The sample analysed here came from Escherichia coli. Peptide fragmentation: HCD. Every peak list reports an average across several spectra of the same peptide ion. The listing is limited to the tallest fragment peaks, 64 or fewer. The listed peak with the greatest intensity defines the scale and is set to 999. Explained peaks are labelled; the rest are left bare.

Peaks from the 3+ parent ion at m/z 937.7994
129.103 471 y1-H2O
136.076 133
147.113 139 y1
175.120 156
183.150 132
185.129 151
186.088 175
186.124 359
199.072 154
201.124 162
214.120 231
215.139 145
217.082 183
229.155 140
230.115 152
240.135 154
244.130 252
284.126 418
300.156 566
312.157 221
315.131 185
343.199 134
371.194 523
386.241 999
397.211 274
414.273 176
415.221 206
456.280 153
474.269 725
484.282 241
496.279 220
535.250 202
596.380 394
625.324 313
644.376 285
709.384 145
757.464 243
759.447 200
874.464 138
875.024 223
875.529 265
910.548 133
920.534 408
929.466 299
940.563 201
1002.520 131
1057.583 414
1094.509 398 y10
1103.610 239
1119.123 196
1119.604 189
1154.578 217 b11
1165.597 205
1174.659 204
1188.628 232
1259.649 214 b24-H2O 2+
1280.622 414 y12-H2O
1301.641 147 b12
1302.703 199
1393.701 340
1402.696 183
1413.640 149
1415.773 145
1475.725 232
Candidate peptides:
#1 AARPDIQISSDFIVGFPGETTADFEK - 0.60